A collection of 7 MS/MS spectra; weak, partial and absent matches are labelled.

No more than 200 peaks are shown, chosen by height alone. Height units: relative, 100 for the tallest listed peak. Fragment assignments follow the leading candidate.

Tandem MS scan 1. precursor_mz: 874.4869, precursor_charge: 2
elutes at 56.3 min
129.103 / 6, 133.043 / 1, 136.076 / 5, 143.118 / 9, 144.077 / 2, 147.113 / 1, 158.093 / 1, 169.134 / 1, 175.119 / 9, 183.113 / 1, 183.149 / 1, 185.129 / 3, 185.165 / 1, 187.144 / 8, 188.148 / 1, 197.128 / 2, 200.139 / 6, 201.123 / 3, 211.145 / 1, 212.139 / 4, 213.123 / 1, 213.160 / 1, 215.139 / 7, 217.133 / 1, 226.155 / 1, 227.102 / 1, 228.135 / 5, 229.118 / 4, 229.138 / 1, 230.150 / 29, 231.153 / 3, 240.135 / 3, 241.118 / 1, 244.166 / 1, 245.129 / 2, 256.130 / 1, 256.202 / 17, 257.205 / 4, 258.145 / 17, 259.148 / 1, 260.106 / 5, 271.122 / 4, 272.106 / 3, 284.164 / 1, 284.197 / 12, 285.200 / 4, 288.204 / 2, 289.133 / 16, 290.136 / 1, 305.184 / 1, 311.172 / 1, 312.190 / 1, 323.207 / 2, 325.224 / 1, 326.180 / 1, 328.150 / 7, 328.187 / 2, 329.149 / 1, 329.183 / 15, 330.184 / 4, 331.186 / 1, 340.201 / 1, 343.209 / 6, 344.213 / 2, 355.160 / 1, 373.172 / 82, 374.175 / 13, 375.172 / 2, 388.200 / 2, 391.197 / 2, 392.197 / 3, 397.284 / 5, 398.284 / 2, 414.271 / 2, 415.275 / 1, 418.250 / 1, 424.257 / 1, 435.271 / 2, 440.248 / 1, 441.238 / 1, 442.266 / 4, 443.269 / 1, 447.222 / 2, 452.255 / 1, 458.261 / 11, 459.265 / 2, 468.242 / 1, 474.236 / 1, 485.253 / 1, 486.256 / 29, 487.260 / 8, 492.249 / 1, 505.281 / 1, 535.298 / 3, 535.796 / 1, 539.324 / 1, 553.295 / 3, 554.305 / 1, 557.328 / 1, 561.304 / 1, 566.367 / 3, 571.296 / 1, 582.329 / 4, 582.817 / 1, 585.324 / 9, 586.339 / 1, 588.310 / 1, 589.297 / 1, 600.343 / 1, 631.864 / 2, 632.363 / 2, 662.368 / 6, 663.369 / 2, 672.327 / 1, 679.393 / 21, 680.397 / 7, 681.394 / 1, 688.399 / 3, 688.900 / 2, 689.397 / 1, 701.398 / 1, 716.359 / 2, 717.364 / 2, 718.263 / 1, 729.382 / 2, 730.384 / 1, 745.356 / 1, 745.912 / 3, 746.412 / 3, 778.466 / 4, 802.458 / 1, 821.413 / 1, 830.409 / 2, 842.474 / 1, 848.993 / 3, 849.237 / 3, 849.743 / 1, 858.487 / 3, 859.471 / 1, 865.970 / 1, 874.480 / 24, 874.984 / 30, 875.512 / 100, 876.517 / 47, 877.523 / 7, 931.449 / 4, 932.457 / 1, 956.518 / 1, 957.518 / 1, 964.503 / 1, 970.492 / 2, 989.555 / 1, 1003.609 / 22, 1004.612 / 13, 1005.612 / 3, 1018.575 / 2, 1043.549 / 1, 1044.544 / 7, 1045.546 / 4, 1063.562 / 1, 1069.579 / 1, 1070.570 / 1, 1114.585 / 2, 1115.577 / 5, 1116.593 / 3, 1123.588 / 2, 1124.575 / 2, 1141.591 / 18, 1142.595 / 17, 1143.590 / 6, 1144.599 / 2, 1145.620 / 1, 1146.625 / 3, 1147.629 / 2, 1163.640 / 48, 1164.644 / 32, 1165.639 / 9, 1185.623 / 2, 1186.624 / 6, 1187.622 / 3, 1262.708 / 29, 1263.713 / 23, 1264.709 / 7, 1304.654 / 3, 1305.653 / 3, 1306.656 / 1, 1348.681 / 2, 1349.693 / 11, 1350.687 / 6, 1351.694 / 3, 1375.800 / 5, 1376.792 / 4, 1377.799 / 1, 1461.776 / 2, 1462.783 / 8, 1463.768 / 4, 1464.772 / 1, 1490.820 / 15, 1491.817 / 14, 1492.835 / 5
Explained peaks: 175.119 -> y1 +R; 288.204 -> y2 +L; 435.271 -> y3 +F; 679.393 -> y5 +PF; 778.466 -> y6 +V; 1003.609 -> y8 +KP; 1163.640 -> y9 +C[+57.0215]; 1262.708 -> y10 +V; 631.864 -> y10^2+; 1375.800 -> y11 +I; 688.399 -> y11^2+; 1490.820 -> y12 +D; 745.912 -> y12^2+; 802.458 -> y13^2+ +L; 258.145 -> b2 +[+57.0215]-SL; 373.172 -> b3 +D; 486.256 -> b4 +I; 585.324 -> b5 +V; 745.356 -> b6 +C[+57.0215]; 1069.579 -> b9 +KPV; 158.093 -> y1-NH3; 418.250 -> y3-NH3; 662.368 -> y5-NH3; 858.487 -> y7-NH3; 240.135 -> b2-H2O; 355.160 -> b3-H2O; 468.242 -> b4-H2O; 230.150 -> a2; 458.261 -> a4; 557.328 -> a5; 717.364 -> a6; 865.970 -> parent-NH3^2+; 874.480 -> parent^2+; 169.134 -> internal-PV-CO; 185.165 -> internal-IV-CO; 197.128 -> internal-PV; 201.123 -> internal-LD-CO; 213.160 -> internal-IV; 217.133 -> internal-PF-CO; 226.155 -> internal-KP; 229.118 -> internal-LD; 245.129 -> internal-PF; 260.106 -> internal-VC[+57.0215]; 289.133 -> internal-C[+57.0215]K; 325.224 -> internal-KPV; 328.187 -> internal-DIV; 388.200 -> internal-VC[+57.0215]K; 392.197 -> internal-PFF; 485.253 -> internal-VC[+57.0215]KP; 505.281 -> internal-PFFL; 701.398 -> internal-PVPFFL; 133.043 -> imm C(cam); 231.153 -> a2 13C; 259.148 -> b2 13C; 290.136 -> internal-C[+57.0215]K 13C; 374.175 -> b3 13C; 459.265 -> a4 13C; 487.260 -> b4 13C; 632.363 -> y10^2+ 13C; 663.369 -> y5-NH3 13C; 680.397 -> y5 13C; 681.394 -> y5 13C2; 688.900 -> y11^2+ 13C; 689.397 -> y11^2+ 13C2; 746.412 -> y12^2+ 13C; 874.984 -> parent^2+ 13C; 1004.612 -> y8 13C; 1005.612 -> y8 13C2; 1164.644 -> y9 13C; 1165.639 -> y9 13C2; 1263.713 -> y10 13C; 1264.709 -> y10 13C2; 1491.817 -> y12 13C
Likeliest peptide: [+57.0215]-SLDIVC[+57.0215]KPVPFFLR
Conf.: moderate, 70%
Other possibilities: something else - very low, 30%

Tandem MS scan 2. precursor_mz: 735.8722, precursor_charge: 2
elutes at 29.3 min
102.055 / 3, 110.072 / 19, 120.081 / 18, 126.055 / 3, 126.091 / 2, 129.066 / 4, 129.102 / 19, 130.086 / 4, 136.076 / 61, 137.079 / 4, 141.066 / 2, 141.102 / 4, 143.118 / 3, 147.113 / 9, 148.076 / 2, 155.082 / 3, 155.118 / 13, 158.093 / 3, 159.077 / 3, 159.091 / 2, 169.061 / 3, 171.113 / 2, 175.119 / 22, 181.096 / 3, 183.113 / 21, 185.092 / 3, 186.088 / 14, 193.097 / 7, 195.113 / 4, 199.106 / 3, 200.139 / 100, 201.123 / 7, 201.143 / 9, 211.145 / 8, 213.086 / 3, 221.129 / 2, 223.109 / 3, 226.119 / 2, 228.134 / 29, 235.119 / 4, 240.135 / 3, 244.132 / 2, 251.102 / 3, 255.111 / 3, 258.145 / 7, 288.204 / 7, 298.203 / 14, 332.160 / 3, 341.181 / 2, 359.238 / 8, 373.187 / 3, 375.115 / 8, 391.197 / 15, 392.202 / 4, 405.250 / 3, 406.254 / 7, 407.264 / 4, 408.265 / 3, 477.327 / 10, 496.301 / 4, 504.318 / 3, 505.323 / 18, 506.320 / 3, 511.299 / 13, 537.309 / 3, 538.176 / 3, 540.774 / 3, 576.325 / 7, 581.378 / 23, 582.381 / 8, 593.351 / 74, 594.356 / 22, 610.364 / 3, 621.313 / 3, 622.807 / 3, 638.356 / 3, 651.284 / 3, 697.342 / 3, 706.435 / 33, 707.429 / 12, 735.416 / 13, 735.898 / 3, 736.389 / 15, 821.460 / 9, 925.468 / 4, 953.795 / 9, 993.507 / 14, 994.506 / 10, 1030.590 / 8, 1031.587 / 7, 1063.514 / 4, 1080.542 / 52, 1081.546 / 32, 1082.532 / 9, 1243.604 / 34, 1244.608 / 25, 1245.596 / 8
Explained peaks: 175.119 -> y1 +R; 288.204 -> y2 +L; 359.238 -> y3 +A; 496.301 -> y4 +H; 593.351 -> y5 +P; 706.435 -> y6 +I; 821.460 -> y7 +D; 993.507 -> y8 +D[+57.0215]; 1080.542 -> y9 +S; 540.774 -> y9^2+; 1243.604 -> y10 +Y; 228.134 -> b2 +NL; 391.197 -> b3 +Y; 158.093 -> y1-NH3; 576.325 -> y5-NH3; 1063.514 -> y9-NH3; 373.187 -> b3-H2O; 200.139 -> a2; 211.145 -> internal-IP; 223.109 -> internal-YS-CO; 235.119 -> internal-PH; 251.102 -> internal-YS; 375.115 -> internal-SD[+57.0215]D; 538.176 -> internal-YSD[+57.0215]D; 110.072 -> imm H; 136.076 -> imm Y; 137.079 -> imm Y 13C; 201.143 -> a2 13C; 392.202 -> b3 13C; 594.356 -> y5 13C; 994.506 -> y8 13C; 1081.546 -> y9 13C; 1244.608 -> y10 13C
Likeliest peptide: NLYSD[+57.0215]DIPHALR
Conf.: moderate, 75%
Other possibilities: something else - very low, 25%

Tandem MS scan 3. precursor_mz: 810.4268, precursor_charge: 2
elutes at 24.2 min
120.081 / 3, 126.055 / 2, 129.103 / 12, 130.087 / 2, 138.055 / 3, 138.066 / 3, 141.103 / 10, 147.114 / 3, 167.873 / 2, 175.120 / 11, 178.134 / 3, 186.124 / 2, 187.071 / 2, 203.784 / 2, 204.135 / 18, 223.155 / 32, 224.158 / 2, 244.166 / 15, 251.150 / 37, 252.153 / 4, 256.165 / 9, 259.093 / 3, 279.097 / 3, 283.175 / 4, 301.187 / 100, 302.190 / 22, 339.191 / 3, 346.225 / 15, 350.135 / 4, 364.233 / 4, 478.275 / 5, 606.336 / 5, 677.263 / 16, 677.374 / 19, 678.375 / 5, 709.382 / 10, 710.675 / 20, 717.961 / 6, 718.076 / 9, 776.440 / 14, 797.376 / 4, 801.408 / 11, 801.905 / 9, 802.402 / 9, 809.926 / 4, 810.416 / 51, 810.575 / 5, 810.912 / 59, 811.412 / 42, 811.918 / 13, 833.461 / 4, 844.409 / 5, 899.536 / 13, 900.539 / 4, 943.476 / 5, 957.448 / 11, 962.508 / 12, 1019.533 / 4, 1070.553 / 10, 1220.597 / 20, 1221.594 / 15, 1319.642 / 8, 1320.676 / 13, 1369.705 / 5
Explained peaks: no ion series assigned
Likeliest peptide: not identified

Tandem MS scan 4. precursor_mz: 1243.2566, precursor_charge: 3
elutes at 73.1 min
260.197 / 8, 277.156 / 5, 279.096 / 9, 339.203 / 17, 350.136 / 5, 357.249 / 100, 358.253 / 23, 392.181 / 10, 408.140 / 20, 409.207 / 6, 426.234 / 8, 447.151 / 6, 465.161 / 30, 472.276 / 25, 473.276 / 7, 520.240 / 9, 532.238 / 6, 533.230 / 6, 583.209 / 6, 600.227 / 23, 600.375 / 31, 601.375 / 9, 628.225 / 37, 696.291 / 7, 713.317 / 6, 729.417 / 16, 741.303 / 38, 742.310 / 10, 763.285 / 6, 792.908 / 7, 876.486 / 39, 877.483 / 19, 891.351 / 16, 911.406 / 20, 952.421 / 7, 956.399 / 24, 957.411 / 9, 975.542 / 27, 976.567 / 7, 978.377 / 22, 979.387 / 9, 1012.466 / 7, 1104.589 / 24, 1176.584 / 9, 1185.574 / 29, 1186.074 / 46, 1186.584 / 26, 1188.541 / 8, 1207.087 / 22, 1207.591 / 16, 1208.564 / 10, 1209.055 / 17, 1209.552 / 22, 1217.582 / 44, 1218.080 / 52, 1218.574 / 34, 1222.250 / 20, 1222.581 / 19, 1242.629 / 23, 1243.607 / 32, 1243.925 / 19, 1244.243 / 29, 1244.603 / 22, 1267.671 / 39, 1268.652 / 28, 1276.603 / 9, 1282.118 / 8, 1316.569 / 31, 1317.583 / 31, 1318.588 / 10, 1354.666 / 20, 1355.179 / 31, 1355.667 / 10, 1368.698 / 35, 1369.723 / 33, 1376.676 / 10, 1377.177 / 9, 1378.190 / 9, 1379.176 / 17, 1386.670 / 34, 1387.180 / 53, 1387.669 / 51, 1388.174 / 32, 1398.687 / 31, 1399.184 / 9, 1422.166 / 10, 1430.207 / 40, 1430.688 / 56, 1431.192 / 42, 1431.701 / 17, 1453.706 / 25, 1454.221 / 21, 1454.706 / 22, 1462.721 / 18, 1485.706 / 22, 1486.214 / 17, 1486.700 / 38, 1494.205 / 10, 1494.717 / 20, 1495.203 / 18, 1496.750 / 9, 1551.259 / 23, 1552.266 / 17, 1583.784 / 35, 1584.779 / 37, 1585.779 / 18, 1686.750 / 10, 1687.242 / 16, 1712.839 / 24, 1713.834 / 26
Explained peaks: 260.197 -> y2 +IK; 357.249 -> y3 +P; 472.276 -> y4 +D; 600.375 -> y5 +K; 729.417 -> y6 +E; 876.486 -> y7 +F; 975.542 -> y8 +V; 1104.589 -> y9 +E; 1267.671 -> y10 +Y; 1368.698 -> y11 +T; 1496.750 -> y12 +Q; 1583.784 -> y13 +S; 1712.839 -> y14 +E; 1217.582 -> y20^2+; 1386.670 -> y23^2+ +PLQ; 1430.207 -> y24^2+ +S; 1494.205 -> y25^2+ +Q; 350.136 -> b3 +GYE; 465.161 -> b4 +D; 628.225 -> b5 +Y; 741.303 -> b6 +L; 956.399 -> b8 +QS; 1185.574 -> y20-CH4SO^2+; 1208.564 -> y20-H2O^2+; 1209.055 -> y20-NH3^2+; 1354.666 -> y23-CH4SO^2+; 1485.706 -> y25-NH3^2+; 447.151 -> b4-H2O; 1276.603 -> b11-H2O; 1486.700 -> b13-H2O; 600.227 -> a5; 713.317 -> a6; 277.156 -> internal-YL; 279.096 -> internal-DY; 339.203 -> internal-PLQ; 392.181 -> internal-DYL; 408.140 -> internal-YED; 426.234 -> internal-LQSP; 520.240 -> internal-DYLQ; 358.253 -> y3 13C; 473.276 -> y4 13C; 601.375 -> y5 13C; 742.310 -> b6 13C; 877.483 -> y7 13C; 1186.074 -> y20-CH4SO^2+ 13C; 1186.584 -> y20-CH4SO^2+ 13C2; 1209.552 -> y20-NH3^2+ 13C; 1218.080 -> y20^2+ 13C; 1218.574 -> y20^2+ 13C2; 1387.180 -> y23^2+ 13C; 1486.214 -> y25-NH3^2+ 13C; 1494.717 -> y25^2+ 13C; 1584.779 -> y13 13C; 1585.779 -> y13 13C2; 1713.834 -> y14 13C
Likeliest peptide: GYEDYLQSPLQPLM[+15.9949]DNLESQTYEVFEKDPIK with a sodium ion in place of a proton (+21.982 Da) (unlocalised)
Conf.: high, 90%

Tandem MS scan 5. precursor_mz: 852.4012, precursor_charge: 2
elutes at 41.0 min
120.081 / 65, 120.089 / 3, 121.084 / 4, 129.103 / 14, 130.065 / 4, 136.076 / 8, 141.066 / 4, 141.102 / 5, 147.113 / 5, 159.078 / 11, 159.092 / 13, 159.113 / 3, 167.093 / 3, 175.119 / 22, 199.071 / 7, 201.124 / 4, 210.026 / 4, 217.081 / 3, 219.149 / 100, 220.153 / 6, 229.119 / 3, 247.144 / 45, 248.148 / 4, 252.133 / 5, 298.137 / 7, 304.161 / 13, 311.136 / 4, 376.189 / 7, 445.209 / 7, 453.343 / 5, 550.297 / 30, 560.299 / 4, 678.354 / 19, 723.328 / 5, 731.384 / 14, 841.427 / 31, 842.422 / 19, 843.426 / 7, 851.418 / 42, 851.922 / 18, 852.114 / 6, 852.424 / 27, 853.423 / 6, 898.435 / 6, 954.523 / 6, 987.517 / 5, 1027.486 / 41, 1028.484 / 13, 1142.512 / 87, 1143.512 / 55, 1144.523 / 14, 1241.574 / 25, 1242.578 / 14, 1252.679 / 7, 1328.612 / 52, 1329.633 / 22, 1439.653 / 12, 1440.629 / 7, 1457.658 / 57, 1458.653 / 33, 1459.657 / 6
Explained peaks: 175.119 -> y1 +R; 304.161 -> y2 +E; 550.297 -> y4 +FV; 678.354 -> y5 +Q; 841.427 -> y6 +Y; 1027.486 -> y7 +E[+57.0215]; 1142.512 -> y8 +D; 1241.574 -> y9 +V; 1328.612 -> y10 +S; 1457.658 -> y11 +E; 247.144 -> b2 +FV; 376.189 -> b3 +E; 1439.653 -> y11-H2O; 1440.629 -> y11-NH3; 445.209 -> b4-H2O; 219.149 -> a2; 199.071 -> internal-ES-H2O; 201.124 -> internal-VE-CO; 217.081 -> internal-ES; 229.119 -> internal-VE; 120.081 -> imm F; 136.076 -> imm Y; 121.084 -> imm F 13C; 220.153 -> a2 13C; 248.148 -> b2 13C; 1028.484 -> y7 13C; 1143.512 -> y8 13C; 1144.523 -> y8 13C2; 1242.578 -> y9 13C; 1458.653 -> y11 13C; 1459.657 -> y11 13C2
Likeliest peptide: FVESVDE[+57.0215]YQFVER
Conf.: moderate, 75%
Other possibilities: something else - very low, 25%

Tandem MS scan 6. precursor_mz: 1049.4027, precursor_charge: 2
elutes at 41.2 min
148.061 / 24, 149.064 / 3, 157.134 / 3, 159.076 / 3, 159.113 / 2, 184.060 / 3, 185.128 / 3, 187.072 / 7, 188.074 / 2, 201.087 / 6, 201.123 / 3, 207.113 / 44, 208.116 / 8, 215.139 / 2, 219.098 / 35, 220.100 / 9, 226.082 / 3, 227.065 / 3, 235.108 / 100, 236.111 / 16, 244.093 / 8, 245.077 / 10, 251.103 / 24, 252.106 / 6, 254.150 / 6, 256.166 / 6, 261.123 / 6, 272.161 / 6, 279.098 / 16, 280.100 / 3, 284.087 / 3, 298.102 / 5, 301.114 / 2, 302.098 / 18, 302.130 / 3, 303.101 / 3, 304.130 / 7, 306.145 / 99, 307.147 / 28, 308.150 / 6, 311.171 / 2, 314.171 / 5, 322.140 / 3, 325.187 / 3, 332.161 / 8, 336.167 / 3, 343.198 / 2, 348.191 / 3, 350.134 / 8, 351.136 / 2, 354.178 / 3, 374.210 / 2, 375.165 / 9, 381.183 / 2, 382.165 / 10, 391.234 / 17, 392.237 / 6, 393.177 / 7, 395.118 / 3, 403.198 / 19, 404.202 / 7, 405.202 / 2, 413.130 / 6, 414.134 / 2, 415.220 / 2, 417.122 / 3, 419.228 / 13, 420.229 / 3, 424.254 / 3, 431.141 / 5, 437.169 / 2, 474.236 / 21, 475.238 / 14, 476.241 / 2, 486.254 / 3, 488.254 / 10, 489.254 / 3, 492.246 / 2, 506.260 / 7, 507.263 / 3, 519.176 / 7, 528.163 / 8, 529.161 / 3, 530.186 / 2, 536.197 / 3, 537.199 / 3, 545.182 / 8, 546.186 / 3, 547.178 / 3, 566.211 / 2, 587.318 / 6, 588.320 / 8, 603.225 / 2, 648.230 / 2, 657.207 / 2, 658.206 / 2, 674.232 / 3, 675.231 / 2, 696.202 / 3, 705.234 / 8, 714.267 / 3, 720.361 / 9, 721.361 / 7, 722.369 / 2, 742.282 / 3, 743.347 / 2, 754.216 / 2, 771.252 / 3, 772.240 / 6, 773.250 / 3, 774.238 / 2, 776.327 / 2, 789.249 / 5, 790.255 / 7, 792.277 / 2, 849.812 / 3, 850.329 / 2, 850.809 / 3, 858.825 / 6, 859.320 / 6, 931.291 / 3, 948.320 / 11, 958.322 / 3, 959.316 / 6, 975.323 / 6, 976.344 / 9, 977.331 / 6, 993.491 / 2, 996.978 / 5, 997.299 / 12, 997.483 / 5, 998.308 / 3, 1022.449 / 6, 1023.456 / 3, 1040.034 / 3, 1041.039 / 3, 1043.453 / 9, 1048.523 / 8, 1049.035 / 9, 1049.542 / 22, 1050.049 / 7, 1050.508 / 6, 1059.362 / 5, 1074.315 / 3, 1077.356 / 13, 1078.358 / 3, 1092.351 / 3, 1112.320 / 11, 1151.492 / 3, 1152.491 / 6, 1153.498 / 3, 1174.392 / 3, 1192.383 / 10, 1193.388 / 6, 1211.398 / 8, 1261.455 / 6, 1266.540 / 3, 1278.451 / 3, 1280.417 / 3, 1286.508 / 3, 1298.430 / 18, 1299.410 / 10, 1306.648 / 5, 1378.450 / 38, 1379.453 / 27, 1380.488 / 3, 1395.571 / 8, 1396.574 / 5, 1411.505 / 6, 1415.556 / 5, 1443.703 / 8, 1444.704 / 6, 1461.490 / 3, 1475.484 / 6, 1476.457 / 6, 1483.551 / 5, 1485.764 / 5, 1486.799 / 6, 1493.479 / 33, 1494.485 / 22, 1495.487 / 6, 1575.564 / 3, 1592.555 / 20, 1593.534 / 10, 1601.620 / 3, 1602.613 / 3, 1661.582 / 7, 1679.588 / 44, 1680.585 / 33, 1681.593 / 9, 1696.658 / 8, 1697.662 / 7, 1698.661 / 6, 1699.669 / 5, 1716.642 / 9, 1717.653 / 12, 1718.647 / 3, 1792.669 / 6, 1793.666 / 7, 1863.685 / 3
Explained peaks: 148.061 -> y1 +E; 219.098 -> y2 +A; 382.165 -> y3 +Y; 519.176 -> y4 +D[+21.9819]; 705.234 -> y6 +GE; 948.320 -> y8 +NE; 1077.356 -> y9 +E; 1192.383 -> y10 +D; 1378.450 -> y12 +GE; 1493.479 -> y13 +D; 1592.555 -> y14 +V; 1679.588 -> y15 +S; 1792.669 -> y16 +L; 1863.685 -> y17 +A; 235.108 -> b2 +YA; 306.145 -> b3 +A; 419.228 -> b4 +L; 506.260 -> b5 +S; 720.361 -> b7 +VD; 1716.642 -> b16; 201.087 -> y2-H2O; 931.291 -> y8-NH3; 1059.362 -> y9-H2O; 1174.392 -> y10-H2O; 1475.484 -> y13-H2O; 1476.457 -> y13-NH3; 1661.582 -> y15-H2O; 488.254 -> b5-H2O; 587.318 -> b6-H2O; 207.113 -> a2; 391.234 -> a4; 157.134 -> internal-AL-CO; 159.076 -> internal-GE-CO; 185.128 -> internal-AL; 187.072 -> internal-GE; 201.123 -> internal-LS; 226.082 -> internal-EN-H2O; 227.065 -> internal-ED-H2O; 244.093 -> internal-EN; 245.077 -> internal-ED; 254.150 -> internal-ALS-H2O; 256.166 -> internal-AAL; 272.161 -> internal-ALS; 284.087 -> internal-DGE-H2O; 301.114 -> internal-NEG; 302.098 -> internal-DGE; 343.198 -> internal-AALS; 415.220 -> internal-LSVD; 417.122 -> internal-DGED; 431.141 -> internal-GEDE; 149.064 -> y1 13C; 188.074 -> internal-GE 13C; 208.116 -> a2 13C; 220.100 -> y2 13C; 236.111 -> b2 13C; 303.101 -> internal-DGE 13C; 307.147 -> b3 13C; 308.150 -> b3 13C2; 392.237 -> a4 13C; 420.229 -> b4 13C; 489.254 -> b5-H2O 13C; 507.263 -> b5 13C; 721.361 -> b7 13C; 722.369 -> b7 13C2; 1078.358 -> y9 13C; 1193.388 -> y10 13C; 1379.453 -> y12 13C; 1494.485 -> y13 13C; 1495.487 -> y13 13C2; 1680.585 -> y15 13C; 1681.593 -> y15 13C2; 1717.653 -> b16 13C; 1718.647 -> b16 13C2; 1793.666 -> y16 13C
Likeliest peptide: YAALSVDGEDENEGEDYAE plus a sodium ion in place of a proton (+21.982 Da), site not determined
Conf.: high, 90%

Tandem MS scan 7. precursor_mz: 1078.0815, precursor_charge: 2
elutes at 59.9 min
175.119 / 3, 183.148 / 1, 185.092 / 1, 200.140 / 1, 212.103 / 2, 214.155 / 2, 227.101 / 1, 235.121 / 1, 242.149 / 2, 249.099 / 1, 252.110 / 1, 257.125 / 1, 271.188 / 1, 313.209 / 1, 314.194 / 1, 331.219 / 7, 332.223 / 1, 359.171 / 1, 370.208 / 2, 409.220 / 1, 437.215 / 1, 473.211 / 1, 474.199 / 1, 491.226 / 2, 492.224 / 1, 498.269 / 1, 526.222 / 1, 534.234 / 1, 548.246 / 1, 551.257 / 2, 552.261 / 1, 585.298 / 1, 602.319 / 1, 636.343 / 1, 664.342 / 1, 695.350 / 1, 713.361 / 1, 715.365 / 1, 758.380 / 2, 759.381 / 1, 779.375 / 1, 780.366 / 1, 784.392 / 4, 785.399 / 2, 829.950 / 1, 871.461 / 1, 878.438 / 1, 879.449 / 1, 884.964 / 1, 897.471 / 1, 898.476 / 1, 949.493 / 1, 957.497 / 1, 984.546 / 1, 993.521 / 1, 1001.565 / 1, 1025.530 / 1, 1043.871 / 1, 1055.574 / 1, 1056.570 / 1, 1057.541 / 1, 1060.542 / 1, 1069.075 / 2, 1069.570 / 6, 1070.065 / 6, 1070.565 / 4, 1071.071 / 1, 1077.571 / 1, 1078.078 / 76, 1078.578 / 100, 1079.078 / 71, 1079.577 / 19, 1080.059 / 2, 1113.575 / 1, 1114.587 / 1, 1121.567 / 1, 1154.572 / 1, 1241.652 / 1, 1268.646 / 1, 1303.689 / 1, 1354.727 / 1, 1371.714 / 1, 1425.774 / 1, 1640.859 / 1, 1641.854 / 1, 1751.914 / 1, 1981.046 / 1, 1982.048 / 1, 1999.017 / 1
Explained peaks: 175.119 -> y1 +R; 331.219 -> y2 +R; 1001.565 -> y8; 957.497 -> y16^2+; 242.149 -> b2 +[+57.0215]-LA; 370.208 -> b3 +Q; 498.269 -> b4 +Q; 585.298 -> b5 +S; 713.361 -> b6 +Q; 784.392 -> b7 +A; 897.471 -> b8 +L; 1025.530 -> b9 +Q; 1154.572 -> b10 +E; 1981.046 -> b17; 313.209 -> y2-H2O; 314.194 -> y2-NH3; 758.380 -> y6-NH3; 871.461 -> y7-NH3; 984.546 -> y8-NH3; 1113.575 -> y9-NH3; 1241.652 -> y10-NH3; 1354.727 -> y11-NH3; 1425.774 -> y12-NH3; 1640.859 -> y14-NH3; 884.964 -> y15-NH3^2+; 695.350 -> b6-H2O; 214.155 -> a2; 1069.075 -> parent-H2O^2+; 1069.570 -> parent-NH3^2+; 1078.078 -> parent^2+; 257.125 -> internal-QQ; 332.223 -> y2 13C; 759.381 -> y6-NH3 13C; 785.399 -> b7 13C; 898.476 -> b8 13C; 1070.065 -> parent-NH3^2+ 13C; 1070.565 -> parent-NH3^2+ 13C2; 1071.071 -> parent-NH3^2+ 13C3; 1078.578 -> parent^2+ 13C; 1079.078 -> parent^2+ 13C2; 1079.577 -> parent^2+ 13C3; 1114.587 -> y9-NH3 13C; 1641.854 -> y14-NH3 13C; 1982.048 -> b17 13C
Likeliest peptide: [+57.0215]-LAQQSQALQELISELDRR
Conf.: moderate, 75%
Other possibilities: something else - very low, 25%

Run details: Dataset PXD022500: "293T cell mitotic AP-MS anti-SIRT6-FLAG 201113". Source organism: Homo sapiens. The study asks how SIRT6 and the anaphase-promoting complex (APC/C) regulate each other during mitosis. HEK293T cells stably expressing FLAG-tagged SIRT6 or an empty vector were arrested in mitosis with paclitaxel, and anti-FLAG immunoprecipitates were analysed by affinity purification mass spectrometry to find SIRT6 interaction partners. Conditions of this sample: strain: HEK293T; material: cells; treatment: paclitaxel (mitotic arrest); time: mitosis; medium: DMEM with 10% fetal bovine serum; extract: anti-FLAG immunoprecipitation, in-gel digest. Digestion of the proteins employed trypsin. MS2 spectra: HCD, acquired on Q Exactive HF.